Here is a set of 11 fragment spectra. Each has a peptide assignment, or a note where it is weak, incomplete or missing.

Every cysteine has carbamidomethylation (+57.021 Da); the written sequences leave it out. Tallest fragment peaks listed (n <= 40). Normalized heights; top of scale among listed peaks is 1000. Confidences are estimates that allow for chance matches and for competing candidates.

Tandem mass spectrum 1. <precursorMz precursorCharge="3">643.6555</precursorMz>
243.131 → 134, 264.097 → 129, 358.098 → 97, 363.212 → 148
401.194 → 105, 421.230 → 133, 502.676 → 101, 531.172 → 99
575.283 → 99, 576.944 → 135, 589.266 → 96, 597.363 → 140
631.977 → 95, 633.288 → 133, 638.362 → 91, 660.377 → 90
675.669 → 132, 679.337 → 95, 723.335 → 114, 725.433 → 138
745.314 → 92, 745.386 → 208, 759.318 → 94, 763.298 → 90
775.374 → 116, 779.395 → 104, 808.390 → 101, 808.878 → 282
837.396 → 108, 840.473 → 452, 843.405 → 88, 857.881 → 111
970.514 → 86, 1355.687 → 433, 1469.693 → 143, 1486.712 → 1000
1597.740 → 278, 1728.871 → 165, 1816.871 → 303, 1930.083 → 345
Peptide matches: unknown

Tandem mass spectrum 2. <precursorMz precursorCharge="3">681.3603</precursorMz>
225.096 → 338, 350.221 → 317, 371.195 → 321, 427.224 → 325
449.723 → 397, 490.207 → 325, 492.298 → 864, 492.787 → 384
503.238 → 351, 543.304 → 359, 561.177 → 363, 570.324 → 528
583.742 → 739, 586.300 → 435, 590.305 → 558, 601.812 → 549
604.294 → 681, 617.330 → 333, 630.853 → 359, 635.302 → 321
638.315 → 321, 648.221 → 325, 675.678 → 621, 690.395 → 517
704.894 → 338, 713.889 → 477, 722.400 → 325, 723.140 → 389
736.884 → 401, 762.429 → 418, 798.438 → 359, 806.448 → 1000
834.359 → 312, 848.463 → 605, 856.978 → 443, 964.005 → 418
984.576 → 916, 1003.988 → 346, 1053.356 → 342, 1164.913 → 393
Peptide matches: no confident match

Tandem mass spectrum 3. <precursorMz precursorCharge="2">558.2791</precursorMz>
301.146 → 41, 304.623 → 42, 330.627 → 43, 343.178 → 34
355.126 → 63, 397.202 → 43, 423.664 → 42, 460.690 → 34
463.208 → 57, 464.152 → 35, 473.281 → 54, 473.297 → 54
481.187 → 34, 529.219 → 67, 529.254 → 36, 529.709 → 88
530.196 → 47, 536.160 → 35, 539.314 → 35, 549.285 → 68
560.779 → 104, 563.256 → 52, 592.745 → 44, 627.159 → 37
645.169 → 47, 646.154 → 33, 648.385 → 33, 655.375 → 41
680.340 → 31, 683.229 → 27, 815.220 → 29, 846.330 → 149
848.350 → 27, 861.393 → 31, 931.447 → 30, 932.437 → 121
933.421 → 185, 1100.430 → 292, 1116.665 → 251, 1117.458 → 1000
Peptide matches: unidentified

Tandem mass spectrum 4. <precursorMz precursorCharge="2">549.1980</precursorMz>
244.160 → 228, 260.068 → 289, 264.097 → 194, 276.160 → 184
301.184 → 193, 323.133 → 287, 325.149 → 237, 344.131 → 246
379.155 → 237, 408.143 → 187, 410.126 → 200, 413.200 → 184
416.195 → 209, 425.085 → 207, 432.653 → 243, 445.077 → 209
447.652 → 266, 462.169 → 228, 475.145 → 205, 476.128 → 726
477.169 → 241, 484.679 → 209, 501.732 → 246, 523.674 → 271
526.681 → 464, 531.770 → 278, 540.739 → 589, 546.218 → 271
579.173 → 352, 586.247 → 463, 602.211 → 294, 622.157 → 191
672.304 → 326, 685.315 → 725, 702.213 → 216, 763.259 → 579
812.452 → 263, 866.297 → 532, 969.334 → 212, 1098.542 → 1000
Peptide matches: no confident match

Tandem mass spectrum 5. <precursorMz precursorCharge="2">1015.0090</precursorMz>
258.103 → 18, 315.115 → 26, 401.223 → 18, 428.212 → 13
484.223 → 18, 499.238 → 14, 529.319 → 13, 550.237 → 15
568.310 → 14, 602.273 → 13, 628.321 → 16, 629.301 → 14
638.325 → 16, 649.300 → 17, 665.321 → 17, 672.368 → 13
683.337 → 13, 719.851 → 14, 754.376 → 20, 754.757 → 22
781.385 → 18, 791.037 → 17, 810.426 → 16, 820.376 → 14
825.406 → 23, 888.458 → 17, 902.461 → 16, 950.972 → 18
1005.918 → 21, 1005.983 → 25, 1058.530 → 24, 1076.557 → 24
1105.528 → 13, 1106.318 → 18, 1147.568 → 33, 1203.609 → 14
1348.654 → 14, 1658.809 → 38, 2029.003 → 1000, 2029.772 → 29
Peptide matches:
1. CPLLPGGHCIVSGTELYR [45%]
What each peak is: b6 at 638.33 | y7 at 825.41 | precursor-H2O++ at 1005.98 | b10 at 1105.53 | b13 at 1348.65 | y15 at 1658.81

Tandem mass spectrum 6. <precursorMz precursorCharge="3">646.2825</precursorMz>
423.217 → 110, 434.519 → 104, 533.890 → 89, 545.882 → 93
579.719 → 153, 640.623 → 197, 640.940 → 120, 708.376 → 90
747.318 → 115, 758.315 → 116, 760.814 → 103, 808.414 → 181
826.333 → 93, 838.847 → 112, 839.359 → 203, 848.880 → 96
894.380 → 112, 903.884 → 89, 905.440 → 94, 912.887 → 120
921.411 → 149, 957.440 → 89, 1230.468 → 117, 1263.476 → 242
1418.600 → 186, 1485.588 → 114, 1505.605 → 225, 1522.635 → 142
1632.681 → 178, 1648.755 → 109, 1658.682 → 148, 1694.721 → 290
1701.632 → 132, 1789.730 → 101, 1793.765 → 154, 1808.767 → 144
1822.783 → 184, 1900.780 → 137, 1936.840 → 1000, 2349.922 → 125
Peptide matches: unassigned

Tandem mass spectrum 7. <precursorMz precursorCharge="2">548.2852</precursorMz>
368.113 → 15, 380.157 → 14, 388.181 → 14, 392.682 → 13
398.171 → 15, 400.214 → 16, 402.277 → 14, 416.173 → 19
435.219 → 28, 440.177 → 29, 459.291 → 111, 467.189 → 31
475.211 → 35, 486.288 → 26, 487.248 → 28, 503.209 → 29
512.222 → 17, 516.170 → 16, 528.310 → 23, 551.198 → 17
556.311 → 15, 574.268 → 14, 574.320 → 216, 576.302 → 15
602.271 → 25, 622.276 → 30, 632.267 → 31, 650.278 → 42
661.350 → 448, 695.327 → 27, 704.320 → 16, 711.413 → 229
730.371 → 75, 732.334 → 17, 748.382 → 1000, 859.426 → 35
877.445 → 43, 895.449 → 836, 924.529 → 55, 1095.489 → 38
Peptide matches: unidentified

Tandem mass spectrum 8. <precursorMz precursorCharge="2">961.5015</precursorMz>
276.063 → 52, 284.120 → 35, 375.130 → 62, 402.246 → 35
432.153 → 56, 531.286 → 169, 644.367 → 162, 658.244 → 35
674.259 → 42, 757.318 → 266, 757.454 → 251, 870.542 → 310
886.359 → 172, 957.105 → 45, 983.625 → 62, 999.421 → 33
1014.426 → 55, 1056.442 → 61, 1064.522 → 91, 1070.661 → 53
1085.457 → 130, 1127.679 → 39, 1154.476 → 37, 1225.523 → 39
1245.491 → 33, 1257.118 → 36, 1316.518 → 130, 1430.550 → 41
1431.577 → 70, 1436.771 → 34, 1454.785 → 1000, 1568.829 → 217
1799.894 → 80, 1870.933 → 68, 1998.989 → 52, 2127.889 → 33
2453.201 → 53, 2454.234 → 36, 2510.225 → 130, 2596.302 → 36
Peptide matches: no reliable match

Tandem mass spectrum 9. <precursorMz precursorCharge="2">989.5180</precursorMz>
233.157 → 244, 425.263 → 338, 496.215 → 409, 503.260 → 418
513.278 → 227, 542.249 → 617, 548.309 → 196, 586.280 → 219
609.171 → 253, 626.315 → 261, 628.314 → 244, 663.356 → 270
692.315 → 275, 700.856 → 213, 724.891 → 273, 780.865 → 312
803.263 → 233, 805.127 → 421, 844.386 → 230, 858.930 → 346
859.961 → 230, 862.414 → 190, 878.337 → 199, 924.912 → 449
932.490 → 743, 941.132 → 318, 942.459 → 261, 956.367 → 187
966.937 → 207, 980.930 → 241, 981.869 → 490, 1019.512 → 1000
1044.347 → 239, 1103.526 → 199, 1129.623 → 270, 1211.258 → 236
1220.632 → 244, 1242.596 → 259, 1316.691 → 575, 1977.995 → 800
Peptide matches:
1. LFSLSNPSLSTTNLSGPSR [90%]
PTMs: none
Matched intensity: 22%
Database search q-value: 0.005
What each peak is: y5 at 503.26 | b5 at 548.31 | y9 at 932.49 | y10 at 1019.51 | y13 at 1316.69

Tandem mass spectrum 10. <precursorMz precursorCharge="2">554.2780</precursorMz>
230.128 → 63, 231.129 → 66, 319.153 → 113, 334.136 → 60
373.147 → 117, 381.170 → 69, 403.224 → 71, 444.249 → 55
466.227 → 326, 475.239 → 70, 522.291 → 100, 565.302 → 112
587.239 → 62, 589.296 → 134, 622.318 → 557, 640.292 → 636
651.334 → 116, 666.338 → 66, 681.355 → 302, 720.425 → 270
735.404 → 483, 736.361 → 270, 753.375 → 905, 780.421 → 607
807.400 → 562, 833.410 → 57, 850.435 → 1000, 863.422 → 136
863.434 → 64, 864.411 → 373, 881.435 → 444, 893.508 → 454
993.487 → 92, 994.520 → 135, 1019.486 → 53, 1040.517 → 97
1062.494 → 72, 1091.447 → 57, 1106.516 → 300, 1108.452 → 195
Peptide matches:
1. AWDIGVSTMK [95%]
PTMs: none
Matched intensity: 28%
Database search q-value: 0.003
What each peak is: a2 at 230.13 | b3 at 373.15 | y4 at 466.23 | y5 at 565.30 | y6 at 622.32 | y7 at 735.40 | y8-NH3 at 833.41 | y8 at 850.44 | y9-NH3 at 1019.49

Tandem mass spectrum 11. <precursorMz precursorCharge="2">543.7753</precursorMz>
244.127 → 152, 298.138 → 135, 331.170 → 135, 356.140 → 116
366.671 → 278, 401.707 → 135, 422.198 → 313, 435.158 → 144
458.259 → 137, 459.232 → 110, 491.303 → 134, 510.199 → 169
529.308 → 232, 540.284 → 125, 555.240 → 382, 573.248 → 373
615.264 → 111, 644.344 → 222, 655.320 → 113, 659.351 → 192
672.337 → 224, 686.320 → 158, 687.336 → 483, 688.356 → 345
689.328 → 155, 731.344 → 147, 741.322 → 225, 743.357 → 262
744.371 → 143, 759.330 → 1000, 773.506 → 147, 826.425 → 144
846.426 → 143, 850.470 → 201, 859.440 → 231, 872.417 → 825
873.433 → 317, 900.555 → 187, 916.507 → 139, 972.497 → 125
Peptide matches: none found

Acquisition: Sample species: Mus musculus. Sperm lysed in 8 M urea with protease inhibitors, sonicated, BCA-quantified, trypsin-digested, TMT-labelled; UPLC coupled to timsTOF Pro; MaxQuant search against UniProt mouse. Digestion protease: trypsin. Run on timsTOF Pro. Peaks come from MaxQuant's processed lists, in which most multiply charged fragments are given as 1+.